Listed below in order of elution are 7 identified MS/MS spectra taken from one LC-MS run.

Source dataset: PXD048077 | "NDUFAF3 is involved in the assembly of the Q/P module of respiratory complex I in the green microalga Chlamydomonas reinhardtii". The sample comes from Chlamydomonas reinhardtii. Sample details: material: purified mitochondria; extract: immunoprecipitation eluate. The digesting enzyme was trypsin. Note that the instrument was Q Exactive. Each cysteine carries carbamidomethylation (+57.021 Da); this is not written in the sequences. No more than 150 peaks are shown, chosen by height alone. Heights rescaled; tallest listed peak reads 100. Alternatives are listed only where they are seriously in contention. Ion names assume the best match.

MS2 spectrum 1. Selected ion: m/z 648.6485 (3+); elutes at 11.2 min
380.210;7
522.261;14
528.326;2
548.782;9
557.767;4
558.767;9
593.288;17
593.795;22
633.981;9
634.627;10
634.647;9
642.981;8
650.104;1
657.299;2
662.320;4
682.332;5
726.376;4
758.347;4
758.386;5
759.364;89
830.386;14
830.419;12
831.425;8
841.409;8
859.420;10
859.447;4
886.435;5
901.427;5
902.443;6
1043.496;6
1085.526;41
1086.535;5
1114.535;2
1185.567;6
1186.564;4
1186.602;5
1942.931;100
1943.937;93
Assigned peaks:
1943.94,precursor
759.36,y6
1085.53,y10
593.80,y11++
593.29,b13++
830.39,y7
522.26,b11++
859.42,b9
841.41,b9-H2O
642.98,precursor-NH3+++
1043.50,b11
1185.57,b13
1086.54,a12
901.43,y8
662.32,y5
557.77,b12++
1186.56,b13 isotope
1114.54,b12
Top hit: AIKGSADDTPSAAPEQETR - 0.90
Error: +0.2 ppm

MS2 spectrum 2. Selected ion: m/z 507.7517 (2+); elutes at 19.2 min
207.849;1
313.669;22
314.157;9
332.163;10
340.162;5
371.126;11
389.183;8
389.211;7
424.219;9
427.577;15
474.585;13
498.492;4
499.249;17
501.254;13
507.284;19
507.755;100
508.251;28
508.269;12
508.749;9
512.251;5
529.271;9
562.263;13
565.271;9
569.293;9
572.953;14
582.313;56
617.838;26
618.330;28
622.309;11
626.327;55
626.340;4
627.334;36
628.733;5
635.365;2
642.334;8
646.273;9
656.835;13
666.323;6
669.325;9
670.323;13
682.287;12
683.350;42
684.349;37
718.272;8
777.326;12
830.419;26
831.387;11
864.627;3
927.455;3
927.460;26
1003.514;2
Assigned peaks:
507.76,precursor++
626.33,y6
683.35,y7
684.35,y7 isotope
627.33,y6 isotope
830.42,y8
927.46,y9
313.67,y6++
499.25,precursor-NH3++
622.31,b7-H2O
332.16,b3
565.27,b6-H2O
314.16,b3-H2O
529.27,y5
389.18,b4
666.32,y7-NH3
512.25,y5-NH3
Top hit: SPFGPPGAER - 0.99
Error: -4.1 ppm

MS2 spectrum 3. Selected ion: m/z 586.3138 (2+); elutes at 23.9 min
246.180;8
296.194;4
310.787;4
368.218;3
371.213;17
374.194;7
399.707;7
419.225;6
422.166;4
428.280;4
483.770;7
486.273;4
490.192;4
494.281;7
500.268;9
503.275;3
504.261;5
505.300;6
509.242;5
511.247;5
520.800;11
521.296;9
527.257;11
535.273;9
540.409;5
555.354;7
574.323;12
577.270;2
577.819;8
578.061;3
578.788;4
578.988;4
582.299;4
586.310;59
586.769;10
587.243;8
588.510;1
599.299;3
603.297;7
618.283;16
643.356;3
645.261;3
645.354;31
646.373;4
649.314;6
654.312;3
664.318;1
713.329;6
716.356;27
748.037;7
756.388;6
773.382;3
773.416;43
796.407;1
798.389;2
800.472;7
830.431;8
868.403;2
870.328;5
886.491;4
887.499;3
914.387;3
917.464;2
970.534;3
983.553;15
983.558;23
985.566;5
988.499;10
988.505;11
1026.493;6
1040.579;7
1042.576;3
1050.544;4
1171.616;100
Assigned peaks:
1171.62,precursor
586.31,precursor++
773.42,y7
645.35,y6
983.55,y9
574.32,y5
520.80,y10++
527.26,b5
246.18,y2
483.77,y9-NH3++
1040.58,y10
756.39,y7-NH3
886.49,y8
503.28,y4
887.50,y8 isotope
798.39,b8
Top hit: MGPIQAAEQVK - 0.99
Error: +5.4 ppm

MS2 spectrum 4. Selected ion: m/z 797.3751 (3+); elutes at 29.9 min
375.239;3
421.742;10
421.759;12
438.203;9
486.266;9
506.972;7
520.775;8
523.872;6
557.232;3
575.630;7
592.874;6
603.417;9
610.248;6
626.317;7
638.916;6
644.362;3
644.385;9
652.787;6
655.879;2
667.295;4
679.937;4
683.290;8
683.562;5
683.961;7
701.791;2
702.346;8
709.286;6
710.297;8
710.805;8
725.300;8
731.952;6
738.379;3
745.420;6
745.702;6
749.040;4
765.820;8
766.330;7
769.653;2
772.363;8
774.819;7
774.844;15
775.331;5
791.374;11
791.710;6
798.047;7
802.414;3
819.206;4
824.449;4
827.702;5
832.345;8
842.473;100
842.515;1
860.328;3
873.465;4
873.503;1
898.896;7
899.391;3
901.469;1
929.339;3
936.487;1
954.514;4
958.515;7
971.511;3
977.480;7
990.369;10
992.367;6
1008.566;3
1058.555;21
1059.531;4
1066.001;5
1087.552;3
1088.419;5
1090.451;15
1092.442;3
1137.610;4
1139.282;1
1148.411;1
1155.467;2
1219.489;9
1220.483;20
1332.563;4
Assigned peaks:
842.47,y8
1058.56,y10
1090.45,b10
791.37,precursor-H2O+++
421.74,y8++
486.27,y9++
1219.49,b11
710.81,b13++ isotope
710.30,b13++
765.82,b14-H2O++
520.78,y10-H2O++
774.82,b14++
610.25,b11++
791.71,precursor-H2O+++ isotope
745.42,y7
824.45,y8-H2O
1332.56,b12
375.24,y3
971.51,y9
644.36,y6
701.79,b13-NH3++
Top hit: VMYNHGEAGMEISEPTPTALSR - 0.90
Error: -0.3 ppm

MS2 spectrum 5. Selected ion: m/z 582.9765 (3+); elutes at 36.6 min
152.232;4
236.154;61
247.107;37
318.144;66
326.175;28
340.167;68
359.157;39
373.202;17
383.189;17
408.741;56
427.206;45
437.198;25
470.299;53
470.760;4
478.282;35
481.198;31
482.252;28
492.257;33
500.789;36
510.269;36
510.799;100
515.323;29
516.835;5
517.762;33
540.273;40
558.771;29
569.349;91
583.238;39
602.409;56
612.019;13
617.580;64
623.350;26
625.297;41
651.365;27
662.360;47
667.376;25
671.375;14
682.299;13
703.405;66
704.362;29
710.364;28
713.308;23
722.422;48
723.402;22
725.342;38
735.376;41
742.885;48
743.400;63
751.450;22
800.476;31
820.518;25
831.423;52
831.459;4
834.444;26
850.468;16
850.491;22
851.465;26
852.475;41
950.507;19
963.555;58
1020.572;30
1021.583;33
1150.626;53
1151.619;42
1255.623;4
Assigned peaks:
510.80,y10++
963.56,y9
742.89,y14++
722.42,y6
510.27,y4
492.26,y4-H2O
1021.58,y10 isotope
1020.57,y10
623.35,y5
373.20,y3
850.47,y8
Top hit: VYYTAEGLGAVLHPEK - 0.99
Error: +5.1 ppm

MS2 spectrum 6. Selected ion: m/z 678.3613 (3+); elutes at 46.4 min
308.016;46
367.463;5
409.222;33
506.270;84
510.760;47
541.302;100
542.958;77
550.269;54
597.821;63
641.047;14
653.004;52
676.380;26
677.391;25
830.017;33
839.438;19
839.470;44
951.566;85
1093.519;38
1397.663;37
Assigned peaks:
951.57,b9
506.27,y4
597.82,b11++
409.22,y3
676.38,y6
839.44,y7
Top hit: EAPKAVIELENYGLPFSR - 0.90
Error: -0.4 ppm

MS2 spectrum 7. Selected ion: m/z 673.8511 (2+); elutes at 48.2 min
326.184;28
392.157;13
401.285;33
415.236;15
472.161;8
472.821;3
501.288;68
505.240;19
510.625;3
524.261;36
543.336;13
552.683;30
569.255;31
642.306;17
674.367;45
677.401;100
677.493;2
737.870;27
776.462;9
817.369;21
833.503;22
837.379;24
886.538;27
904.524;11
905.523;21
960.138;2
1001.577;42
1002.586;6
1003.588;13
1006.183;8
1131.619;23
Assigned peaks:
677.40,y5
501.29,y9++
1001.58,y9
401.29,y3
817.37,b8
904.52,y8
776.46,y6
1002.59,y9 isotope
Top hit: TDEPAGVFELLR - 0.99
Error: -0.1 ppm